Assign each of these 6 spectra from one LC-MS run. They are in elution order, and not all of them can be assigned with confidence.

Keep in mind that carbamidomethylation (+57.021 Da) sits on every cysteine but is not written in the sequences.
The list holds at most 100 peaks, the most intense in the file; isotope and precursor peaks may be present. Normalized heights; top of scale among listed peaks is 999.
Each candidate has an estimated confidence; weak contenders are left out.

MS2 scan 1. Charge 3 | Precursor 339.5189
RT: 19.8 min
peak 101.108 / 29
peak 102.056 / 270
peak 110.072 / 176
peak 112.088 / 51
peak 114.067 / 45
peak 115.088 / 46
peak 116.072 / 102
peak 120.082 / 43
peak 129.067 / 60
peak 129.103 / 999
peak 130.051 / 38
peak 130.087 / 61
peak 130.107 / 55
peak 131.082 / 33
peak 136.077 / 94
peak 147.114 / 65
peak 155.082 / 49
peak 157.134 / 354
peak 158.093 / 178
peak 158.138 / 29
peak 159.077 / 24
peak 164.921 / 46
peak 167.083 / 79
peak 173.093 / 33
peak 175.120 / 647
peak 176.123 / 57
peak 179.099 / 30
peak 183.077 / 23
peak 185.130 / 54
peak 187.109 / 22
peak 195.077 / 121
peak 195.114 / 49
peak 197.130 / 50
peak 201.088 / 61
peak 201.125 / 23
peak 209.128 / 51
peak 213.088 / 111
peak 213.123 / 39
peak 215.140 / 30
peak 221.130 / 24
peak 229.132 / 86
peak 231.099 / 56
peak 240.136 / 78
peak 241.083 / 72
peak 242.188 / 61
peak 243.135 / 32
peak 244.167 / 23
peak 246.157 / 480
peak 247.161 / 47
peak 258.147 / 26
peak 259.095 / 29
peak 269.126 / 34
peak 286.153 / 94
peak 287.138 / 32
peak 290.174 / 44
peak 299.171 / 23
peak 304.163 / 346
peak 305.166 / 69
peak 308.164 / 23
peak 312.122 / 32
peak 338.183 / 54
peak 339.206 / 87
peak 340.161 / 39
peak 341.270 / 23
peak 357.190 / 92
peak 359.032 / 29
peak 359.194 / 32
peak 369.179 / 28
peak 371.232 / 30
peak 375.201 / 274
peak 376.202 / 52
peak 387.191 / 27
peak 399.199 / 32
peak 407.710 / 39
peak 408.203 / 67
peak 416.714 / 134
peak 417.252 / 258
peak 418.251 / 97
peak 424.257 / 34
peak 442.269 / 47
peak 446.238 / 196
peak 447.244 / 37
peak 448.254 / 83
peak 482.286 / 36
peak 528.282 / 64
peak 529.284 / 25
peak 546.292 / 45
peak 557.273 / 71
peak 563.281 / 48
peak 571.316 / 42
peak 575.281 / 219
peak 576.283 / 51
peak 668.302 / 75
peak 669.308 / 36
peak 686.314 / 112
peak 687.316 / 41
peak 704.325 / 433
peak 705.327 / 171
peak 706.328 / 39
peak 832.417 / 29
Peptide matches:
1. ALKEEAEAR (confidence 0.99)
Precursor error: +5.0 ppm
Ions assigned: imm K (101.108), imm E (102.056), imm R-NH3 (112.088), a2 (157.134), y1-NH3 (158.093), a2+i (158.138), int EA-CO (173.093), y1 (175.120), y1+i (176.123), y3-H2O(2+) (179.099), int EA-H2O (183.077), b2 (185.130), int EA (201.088), b4-NH3(2+) (213.123), y2-NH3 (229.132), int EE-CO (231.099), int KE-H2O (240.136), int EE-H2O (241.083), int LK (242.188), y2 (246.157), y2+i (247.161), int KE (258.147), int EE (259.095), y3-H2O (357.190), int KEE-H2O (369.179), int LKE (371.232), y3 (375.201), y3+i (376.202), int KEE (387.191), y7-H2O(2+) (407.710), y7-NH3(2+) (408.203), y7(2+) (416.714), b4-H2O (424.257), b4 (442.269), y4 (446.238), y4+i (447.244), y5-H2O (557.273), b5 (571.316), y5 (575.281), y5+i (576.283), y6-H2O (686.314), y6-H2O+i (687.316), y6 (704.325), y6+i (705.327), y6+2i (706.328), y7 (832.417)

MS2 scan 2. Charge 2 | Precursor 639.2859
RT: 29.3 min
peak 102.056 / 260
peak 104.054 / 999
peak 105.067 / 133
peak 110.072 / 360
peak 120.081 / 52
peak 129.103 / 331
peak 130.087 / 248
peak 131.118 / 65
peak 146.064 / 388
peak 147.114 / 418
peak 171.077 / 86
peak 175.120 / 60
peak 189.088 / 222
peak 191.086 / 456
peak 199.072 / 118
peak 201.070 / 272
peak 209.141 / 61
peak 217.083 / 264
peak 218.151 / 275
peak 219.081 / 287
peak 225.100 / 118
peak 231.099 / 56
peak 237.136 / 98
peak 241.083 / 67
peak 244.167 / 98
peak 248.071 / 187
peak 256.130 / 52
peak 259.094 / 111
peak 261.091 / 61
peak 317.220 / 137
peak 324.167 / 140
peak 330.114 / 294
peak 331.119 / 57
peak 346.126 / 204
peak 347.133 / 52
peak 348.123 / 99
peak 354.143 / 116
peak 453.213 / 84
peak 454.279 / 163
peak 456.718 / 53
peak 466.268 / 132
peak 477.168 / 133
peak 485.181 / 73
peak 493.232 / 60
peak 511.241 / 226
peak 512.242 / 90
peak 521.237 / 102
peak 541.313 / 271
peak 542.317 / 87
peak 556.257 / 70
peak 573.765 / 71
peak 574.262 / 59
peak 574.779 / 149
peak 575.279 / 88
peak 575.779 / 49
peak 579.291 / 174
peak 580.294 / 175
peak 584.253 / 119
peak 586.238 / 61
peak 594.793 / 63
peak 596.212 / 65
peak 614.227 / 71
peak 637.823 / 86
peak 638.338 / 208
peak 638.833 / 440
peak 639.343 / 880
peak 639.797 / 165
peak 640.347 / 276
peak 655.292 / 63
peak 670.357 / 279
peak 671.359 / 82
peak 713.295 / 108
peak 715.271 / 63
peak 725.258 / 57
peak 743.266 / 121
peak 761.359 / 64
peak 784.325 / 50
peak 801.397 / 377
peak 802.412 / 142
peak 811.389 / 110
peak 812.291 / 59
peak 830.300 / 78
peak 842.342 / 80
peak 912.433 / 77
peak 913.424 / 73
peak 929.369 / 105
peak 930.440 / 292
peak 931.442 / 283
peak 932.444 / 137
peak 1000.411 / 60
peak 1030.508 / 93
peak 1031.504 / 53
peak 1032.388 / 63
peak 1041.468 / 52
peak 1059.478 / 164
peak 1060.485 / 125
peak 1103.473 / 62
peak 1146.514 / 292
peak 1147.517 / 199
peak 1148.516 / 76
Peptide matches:
1. MSEEMESHVAK (confidence 0.90)
Precursor error: +11.3 ppm
Ions assigned: imm E (102.056), imm M (104.054), imm H (110.072), y1-H2O (129.103), y1-NH3 (130.087), y1 (147.114), int SE-CO (189.088), a2 (191.086), int SE-H2O (199.072), b2-H2O (201.070), int HV-CO (209.141), int SE (217.083), y2 (218.151), b2 (219.081), int SH (225.100), int EE-CO (231.099), int HV (237.136), int EE-H2O (241.083), int EE (259.094), int EM (261.091), y3 (317.220), int SHV (324.167), b3-H2O (330.114), b3-H2O+i (331.119), int SEE (346.126), b3 (348.123), int ESH (354.143), int ESHV (453.213), y4 (454.279), y8-H2O(2+) (456.718), b4 (477.168), int MESH (485.181), y9-H2O(2+) (521.237), y5 (541.313), y5+i (542.317), y10(2+) (573.765), y10(2+)+i (574.262), y6 (670.357), y6+i (671.359), y7 (801.397), y8-H2O (912.433), y8 (930.440), y8+i (931.442), y8+2i (932.444), y9-H2O (1041.468), y9 (1059.478), y9+i (1060.485), y10 (1146.514), y10+i (1147.517), y10+2i (1148.516)

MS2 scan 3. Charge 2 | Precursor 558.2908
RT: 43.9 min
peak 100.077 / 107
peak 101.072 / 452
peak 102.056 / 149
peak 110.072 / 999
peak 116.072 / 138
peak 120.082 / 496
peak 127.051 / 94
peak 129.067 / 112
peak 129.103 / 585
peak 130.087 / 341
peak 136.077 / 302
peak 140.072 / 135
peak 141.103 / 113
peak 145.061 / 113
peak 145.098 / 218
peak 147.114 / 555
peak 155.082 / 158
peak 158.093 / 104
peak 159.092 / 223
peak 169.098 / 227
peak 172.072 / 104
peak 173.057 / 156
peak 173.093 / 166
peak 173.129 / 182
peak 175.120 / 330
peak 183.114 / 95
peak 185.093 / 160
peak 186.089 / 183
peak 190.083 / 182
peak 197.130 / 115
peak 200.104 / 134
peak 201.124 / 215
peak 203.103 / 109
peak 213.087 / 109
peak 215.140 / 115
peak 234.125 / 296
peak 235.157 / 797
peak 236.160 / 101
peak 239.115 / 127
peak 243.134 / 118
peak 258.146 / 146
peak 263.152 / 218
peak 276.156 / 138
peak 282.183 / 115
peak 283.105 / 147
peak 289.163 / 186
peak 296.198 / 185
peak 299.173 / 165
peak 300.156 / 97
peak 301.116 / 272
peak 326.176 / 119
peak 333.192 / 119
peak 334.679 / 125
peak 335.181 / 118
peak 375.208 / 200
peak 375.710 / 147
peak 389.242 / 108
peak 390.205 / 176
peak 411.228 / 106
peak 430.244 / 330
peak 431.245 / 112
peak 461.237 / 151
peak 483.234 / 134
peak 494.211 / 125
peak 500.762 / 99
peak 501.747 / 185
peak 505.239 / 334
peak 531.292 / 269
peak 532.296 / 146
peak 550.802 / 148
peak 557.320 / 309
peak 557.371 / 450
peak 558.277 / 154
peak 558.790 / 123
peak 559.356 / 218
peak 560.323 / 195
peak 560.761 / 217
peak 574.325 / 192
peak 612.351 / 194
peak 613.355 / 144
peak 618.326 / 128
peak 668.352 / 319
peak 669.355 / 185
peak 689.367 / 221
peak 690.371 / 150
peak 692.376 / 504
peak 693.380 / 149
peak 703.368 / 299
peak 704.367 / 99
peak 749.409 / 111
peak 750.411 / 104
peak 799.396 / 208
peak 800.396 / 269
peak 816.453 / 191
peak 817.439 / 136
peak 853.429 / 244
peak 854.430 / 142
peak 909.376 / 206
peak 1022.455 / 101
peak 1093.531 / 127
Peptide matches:
1. NGQIELANEK (confidence 0.90)
Precursor error: +4.7 ppm
Ions assigned: imm Q (101.072), imm E (102.056), y1-H2O (129.103), y1-NH3 (130.087), y1 (147.114), b2 (172.072), y2-H2O (258.146), y2 (276.156), b3-NH3 (283.105), y3 (390.205), y4 (461.237), y5 (574.325), y6 (703.368), y6+i (704.367), y7 (816.453)

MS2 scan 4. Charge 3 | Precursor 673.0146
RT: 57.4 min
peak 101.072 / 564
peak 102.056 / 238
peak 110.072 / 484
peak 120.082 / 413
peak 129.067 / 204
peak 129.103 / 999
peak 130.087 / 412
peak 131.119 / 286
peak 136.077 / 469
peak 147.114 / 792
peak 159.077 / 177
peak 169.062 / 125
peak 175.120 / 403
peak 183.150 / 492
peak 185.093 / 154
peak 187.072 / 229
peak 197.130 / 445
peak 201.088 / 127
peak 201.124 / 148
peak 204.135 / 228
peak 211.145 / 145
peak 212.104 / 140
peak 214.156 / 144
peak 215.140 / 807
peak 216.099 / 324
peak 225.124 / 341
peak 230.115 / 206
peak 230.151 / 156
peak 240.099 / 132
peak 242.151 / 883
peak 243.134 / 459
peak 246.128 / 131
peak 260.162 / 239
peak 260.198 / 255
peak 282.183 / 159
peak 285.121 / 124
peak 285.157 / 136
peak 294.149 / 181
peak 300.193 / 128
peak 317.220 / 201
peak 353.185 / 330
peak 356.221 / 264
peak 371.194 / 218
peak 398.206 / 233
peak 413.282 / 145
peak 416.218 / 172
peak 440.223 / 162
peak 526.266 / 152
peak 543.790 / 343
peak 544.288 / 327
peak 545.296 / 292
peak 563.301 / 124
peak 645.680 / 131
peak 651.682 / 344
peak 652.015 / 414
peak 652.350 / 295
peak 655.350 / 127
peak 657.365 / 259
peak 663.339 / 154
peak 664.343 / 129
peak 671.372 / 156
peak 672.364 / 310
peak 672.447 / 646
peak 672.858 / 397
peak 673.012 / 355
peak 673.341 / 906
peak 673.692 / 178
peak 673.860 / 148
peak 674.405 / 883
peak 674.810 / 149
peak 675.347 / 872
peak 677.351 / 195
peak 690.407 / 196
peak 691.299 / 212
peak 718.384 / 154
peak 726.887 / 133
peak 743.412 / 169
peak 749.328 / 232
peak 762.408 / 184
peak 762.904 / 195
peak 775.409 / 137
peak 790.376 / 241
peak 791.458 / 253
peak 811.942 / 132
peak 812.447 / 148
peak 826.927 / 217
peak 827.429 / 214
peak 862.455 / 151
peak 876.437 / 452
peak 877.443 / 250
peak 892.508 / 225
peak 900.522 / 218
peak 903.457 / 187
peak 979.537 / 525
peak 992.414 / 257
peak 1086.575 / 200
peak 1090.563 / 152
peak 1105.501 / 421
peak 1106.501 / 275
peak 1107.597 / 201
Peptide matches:
1. AGTTHLDRPVFGTVAEAM[Oxidation]K (confidence 0.99)
Precursor error: +6.0 ppm
Ions assigned: a2 (101.072), imm E (102.056), imm H (110.072), imm F (120.082), b2 (129.067), y1-H2O (129.103), y1-NH3 (130.087), y1 (147.114), b3-H2O (212.104), b3 (230.115), y2-CH4SO (230.151), y2 (294.149), y10-NH3(2+) (526.266), b6-H2O (563.301), p-CH4SO(3+) (651.682), p-CH4SO(3+)+i (652.015), p-CH4SO(3+)+2i (652.350), p(3+) (673.012), b13(2+) (677.351), b14(2+) (726.887), y14-CH4SO(2+) (743.412), b15(2+) (762.408), b15(2+)+i (762.904), y14(2+) (775.409), b16(2+) (826.927), b16(2+)+i (827.429), b17(2+) (862.455)

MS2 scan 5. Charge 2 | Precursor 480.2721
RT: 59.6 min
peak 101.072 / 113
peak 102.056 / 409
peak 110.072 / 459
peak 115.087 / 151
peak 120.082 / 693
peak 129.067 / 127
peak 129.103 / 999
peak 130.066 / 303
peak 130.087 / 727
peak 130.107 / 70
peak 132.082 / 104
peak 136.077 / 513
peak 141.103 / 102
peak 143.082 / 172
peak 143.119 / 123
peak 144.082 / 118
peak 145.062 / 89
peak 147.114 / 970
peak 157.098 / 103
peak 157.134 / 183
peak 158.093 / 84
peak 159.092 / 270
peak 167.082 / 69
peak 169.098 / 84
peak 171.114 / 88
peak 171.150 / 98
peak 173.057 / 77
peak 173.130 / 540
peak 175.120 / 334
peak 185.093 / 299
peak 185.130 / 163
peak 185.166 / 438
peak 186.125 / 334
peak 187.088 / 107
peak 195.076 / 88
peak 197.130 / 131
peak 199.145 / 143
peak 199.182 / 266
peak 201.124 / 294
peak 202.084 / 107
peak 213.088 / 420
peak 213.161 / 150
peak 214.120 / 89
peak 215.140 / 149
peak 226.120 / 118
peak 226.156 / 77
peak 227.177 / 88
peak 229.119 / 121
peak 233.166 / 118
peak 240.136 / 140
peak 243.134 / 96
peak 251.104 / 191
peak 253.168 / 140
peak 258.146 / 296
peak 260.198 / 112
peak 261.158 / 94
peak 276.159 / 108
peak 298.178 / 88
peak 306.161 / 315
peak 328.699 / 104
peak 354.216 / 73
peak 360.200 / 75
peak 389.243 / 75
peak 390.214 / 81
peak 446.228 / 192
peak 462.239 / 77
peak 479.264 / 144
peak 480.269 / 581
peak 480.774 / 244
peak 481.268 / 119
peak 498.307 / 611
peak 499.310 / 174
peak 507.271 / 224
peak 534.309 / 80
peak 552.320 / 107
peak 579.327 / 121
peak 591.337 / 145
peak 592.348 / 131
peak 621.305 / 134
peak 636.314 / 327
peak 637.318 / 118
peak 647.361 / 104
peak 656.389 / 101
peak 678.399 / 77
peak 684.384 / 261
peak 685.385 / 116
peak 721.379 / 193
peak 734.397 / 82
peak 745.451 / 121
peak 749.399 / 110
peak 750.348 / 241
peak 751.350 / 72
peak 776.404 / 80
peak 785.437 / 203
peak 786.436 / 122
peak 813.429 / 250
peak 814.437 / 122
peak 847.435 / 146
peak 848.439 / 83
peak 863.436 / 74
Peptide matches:
1. LRLDWEK (confidence 0.60)
Ions assigned: imm E (102.056), y1-H2O (129.103), y1-NH3 (130.087), y1-H2O+i (130.107), y1 (147.114), imm W (159.092), b2-NH3 (253.168), y2-H2O (258.146), y2 (276.159), y3 (462.239), p(2+) (480.269), p(2+)+i (480.774), b4 (498.307), b4+i (499.310), a5 (656.389), b5 (684.384), b5+i (685.385), a6 (785.437), a6+i (786.436), b6 (813.429), b6+i (814.437)

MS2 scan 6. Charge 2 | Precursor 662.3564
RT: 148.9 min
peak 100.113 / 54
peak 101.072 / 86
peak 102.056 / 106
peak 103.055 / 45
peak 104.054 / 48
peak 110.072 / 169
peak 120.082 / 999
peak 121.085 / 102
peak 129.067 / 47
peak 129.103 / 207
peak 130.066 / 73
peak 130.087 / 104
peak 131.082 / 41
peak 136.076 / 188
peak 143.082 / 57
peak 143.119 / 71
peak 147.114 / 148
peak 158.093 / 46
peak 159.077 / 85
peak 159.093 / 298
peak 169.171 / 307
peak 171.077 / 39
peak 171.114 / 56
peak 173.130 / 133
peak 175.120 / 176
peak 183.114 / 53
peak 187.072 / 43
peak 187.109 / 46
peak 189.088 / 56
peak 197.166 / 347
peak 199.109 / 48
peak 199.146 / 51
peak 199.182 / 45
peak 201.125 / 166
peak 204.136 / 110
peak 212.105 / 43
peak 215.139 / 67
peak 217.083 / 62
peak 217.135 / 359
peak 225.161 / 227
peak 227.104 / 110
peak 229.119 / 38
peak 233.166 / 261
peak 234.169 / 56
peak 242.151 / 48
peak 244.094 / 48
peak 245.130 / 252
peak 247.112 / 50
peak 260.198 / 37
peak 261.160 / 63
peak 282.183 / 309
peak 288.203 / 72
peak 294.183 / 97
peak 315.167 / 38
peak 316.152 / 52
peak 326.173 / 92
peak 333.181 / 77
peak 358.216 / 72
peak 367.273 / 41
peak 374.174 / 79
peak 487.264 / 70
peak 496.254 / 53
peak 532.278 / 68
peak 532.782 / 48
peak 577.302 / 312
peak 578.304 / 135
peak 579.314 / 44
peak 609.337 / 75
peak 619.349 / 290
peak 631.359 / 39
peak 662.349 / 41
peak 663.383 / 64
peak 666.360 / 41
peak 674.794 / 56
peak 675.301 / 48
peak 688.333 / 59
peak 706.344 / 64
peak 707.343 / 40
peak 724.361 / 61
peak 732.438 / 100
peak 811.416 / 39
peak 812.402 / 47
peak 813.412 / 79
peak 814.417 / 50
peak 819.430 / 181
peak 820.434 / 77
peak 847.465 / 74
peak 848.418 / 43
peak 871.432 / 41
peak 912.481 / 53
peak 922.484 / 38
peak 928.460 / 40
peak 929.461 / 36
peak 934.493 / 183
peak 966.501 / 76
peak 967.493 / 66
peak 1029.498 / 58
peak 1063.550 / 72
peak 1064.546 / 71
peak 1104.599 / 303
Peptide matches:
1. FLPFLEPFEGK (confidence 0.99)
Precursor error: +5.4 ppm
Ions assigned: imm E (102.056), imm F (120.082), imm F+i (121.085), y1-H2O (129.103), y1-NH3 (130.087), y1 (147.114), y2-NH3 (187.109), y2 (204.136), a2 (233.166), a2+i (234.169), b2 (261.160), y3-H2O (315.167), y3-NH3 (316.152), y3 (333.181), b3 (358.216), int EPF (374.174), y9(2+) (532.278), y9(2+)+i (532.782), y5 (577.302), y5+i (578.304), y6-H2O (688.333), y6 (706.344), y6+i (707.343), y7 (819.430), y7+i (820.434), y8 (966.501), y9 (1063.550), y9+i (1064.546)

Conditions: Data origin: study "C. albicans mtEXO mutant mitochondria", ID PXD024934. This one is from Candida albicans. Sample conditions: material: isolated mitochondria; extract: FASP trypsin digest. Cleavage enzyme: trypsin. Mass spectrometer LTQ Orbitrap Elite, fragmentation HCD.